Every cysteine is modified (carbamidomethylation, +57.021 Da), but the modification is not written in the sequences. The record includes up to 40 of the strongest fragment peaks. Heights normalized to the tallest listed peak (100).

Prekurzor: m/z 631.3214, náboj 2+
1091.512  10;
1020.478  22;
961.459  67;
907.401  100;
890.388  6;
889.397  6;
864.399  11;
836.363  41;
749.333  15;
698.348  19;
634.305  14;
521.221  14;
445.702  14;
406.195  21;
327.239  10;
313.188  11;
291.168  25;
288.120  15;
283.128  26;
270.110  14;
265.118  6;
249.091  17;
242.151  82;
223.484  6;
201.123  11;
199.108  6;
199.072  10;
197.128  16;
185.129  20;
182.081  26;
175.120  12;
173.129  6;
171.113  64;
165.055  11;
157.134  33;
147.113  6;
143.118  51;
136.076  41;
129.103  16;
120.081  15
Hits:
1) GLAIASDLDDGSK, probability 90%
Elemental formula: C52H88N14O22
Calculated monoisotopic mass: 1260.6198 Da
Mass error: +6.7 ppm
Matched intensity: 58%
Bond coverage: 10 of 12
Protein: Tricalbin (SMACR_02980, A0A8S8ZX74)
Neutral mass: 1260.628 Da
Peak identities: 129.10 [y(1)-H2O] | 143.12 [a(2)] | 147.11 [y(1)] | 157.13 [int. LA-CO] | 171.11 [b(2)] | 185.13 [int. LA] | 242.15 [b(3)] | 291.17 [y(3)] | 406.20 [y(4)] | 521.22 [y(5)] | 634.31 [y(6)] | 749.33 [y(7)] | 836.36 [y(8)] | 889.40 [y(9)-H2O] | 907.40 [y(9)] | 1020.48 [y(10)]

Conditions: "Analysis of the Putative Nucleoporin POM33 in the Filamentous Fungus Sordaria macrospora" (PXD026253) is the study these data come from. Sample source (organism): Sordaria macrospora. Sample conditions: material: mycelium; medium: biomalt maize medium (BMM), liquid; time: 3 days growth; extract: anti-TagRFP-T pulldown, in-gel tryptic digest. The digest was prepared with trypsin. The instrument in this experiment was Q Exactive HF. Where isotope peaks gave a fragment's charge, it was converted to its singly charged m/z.